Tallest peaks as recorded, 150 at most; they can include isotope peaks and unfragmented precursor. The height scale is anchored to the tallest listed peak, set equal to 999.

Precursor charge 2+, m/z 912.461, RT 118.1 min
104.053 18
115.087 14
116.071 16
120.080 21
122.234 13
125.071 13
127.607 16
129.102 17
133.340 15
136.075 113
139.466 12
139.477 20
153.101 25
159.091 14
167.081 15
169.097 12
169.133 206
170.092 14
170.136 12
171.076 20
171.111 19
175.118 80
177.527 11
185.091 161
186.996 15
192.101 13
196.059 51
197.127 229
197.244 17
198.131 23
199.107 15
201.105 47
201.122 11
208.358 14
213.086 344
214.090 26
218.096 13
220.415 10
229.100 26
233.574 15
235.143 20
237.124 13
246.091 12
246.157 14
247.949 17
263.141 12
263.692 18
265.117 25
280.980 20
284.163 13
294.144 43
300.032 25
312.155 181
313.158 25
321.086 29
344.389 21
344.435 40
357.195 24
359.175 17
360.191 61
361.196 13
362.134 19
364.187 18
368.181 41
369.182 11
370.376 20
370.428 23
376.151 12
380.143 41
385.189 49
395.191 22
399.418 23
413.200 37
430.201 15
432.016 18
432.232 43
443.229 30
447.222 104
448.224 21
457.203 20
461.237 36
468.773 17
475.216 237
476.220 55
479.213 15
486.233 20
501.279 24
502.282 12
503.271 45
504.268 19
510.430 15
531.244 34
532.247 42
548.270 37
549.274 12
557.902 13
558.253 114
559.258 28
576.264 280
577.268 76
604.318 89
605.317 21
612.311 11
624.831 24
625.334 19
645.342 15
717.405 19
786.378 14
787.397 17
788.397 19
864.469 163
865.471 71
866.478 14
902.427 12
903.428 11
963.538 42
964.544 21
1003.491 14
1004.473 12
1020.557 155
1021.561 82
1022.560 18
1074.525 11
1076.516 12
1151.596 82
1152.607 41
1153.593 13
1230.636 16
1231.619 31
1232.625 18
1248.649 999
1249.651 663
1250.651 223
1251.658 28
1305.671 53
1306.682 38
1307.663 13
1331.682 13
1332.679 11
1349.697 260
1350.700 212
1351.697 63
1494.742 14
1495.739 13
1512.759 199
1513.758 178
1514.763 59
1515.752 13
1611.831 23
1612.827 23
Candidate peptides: {"DPVYTPMGVFITAWAR": 0.99}
Modifications: none | Calculated monoisotopic mass: 1822.9076 Da | Matched intensity: 83% | Backbone bonds with an ion: 14 of 15 | Order taken from the database: D1-P2
What each peak is: Imm-M (104.053); Imm-F (120.080); Imm-Y (136.075); Imm-W (159.091); internal-PV-CO (169.133); internal-PV-CO 13C (170.136); internal-TP-CO (171.111); y1 (175.118); a2 (185.091); internal-PV (197.127); internal-PV 13C (198.131); internal-TP (199.107); internal-PM-CO (201.105); b2 (213.086); b2 13C (214.090); internal-PM (229.100); internal-YT-CO (237.124); y2 (246.157); internal-YT (265.117); a3 (284.163); b3-H2O (294.144); b3 (312.155); b3 13C (313.158); internal-PVY (360.191); internal-PVY 13C (361.196); internal-VYT (364.187); internal-PMGV (385.189); y3 (432.232); a4 (447.222); a4 13C (448.224); b4-H2O (457.203); internal-PVYT (461.237); b4 (475.216); b4 13C (476.220); y4 (503.271); a5 (548.270); a5 13C (549.274); b5-H2O (558.253); b5-H2O 13C (559.258); b5 (576.264); b5 13C (577.268); y5 (604.318); y5 13C (605.317); y11++ (624.831); y11++ 13C (625.334); internal-PMGVFI (645.342); y6 (717.405); y7 (864.469); y7 13C (865.471); y7 13C2 (866.478); y8 (963.538); y8 13C (964.544); y9 (1020.557); y9 13C (1021.561); y9 13C2 (1022.560); y10 (1151.596); y10 13C (1152.607); y11-H2O (1230.636); y11-NH3 (1231.619); y11-NH3 13C (1232.625); y11 (1248.649); y11 13C (1249.651); y11 13C2 (1250.651); y11 13C3 (1251.658); y12-H2O (1331.682); y12-H2O 13C (1332.679); y12 (1349.697); y12 13C (1350.700); y12 13C2 (1351.697); y13-H2O (1494.742); y13-H2O 13C (1495.739); y13 (1512.759); y13 13C (1513.758); y13 13C2 (1514.763); y14 (1611.831); y14 13C (1612.827)

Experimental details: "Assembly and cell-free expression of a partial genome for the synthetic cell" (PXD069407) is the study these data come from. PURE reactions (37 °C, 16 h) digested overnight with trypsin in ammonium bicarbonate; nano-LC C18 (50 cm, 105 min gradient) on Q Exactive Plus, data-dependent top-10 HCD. Recorded for this sample: material: cell-free expression reaction (PURE system); time: 16 h at 37 °C; extract: tryptic digest. The digesting enzyme was trypsin.